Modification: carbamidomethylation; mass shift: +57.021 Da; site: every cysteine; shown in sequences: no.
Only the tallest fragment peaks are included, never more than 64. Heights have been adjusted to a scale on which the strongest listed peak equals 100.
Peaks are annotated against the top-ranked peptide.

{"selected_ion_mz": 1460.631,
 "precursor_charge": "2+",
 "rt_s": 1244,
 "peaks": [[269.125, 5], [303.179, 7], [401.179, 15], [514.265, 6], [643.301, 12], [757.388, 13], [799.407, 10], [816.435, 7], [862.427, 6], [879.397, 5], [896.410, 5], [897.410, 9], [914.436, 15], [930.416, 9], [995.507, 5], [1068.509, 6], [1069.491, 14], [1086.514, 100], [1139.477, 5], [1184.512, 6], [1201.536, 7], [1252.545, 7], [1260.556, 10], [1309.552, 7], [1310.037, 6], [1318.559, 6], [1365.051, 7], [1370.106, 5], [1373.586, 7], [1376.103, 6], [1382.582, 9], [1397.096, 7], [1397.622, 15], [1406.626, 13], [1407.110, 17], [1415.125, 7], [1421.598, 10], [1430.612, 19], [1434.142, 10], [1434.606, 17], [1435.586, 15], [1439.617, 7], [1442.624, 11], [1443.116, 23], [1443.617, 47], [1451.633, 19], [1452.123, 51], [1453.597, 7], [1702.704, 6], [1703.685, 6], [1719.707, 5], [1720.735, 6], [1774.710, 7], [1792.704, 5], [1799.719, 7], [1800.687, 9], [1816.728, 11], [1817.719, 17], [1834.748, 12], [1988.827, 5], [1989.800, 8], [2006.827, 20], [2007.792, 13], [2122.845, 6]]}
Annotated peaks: 303.179 [y2], 862.427 [y7], 1086.514 [y9], 1201.536 [y10], 1443.617 [y12], 2006.827 [y17], 1139.477 [y19²⁺], 1260.556 [y21²⁺], 401.179 [b3], 514.265 [b4], 643.301 [b5], 799.407 [b6], 914.436 [b7], 1719.707 [b14], 1834.748 [b15], 1309.552 [b22²⁺], 1373.586 [b23²⁺], 1068.509 [y9-H2O], 1069.491 [y9-NH3], 1184.512 [y10-NH3], 1988.827 [y17-H2O], 1989.800 [y17-NH3], 269.125 [b2-NH3], 896.410 [b7-H2O], 897.410 [b7-NH3], 1702.704 [b14-NH3], 1816.728 [b15-H2O], 1817.719 [b15-NH3], 1365.051 [b23-NH3²⁺], 1451.633 [prec-H2O²⁺], 1452.123 [prec-NH3²⁺]
Best hit: ERDLERDSGCCVQNDHSGCIQTQR
Certainty: 0.90
Calculated mass: 2919.2406 Da
Share of listed intensity explained: 60%
Backbone bonds with an ion: 11 of 23
Residues whose order the peaks leave open: E1-D3, S8-V12, Q13-N14, H16-S17, G18-T22

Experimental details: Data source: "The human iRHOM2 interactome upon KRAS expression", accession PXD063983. The sample derives from Homo sapiens. Sample details: material: cells (anti-HA immunoprecipitate); genotype: HA-iRhom2 wild type; treatment: KRAS G12V expression; medium: DMEM high glucose with 10% FBS; extract: anti-HA pull-down, on-bead tryptic digest. The proteins were cleaved with trypsin. Instrument: Q Exactive (fragmentation by HCD).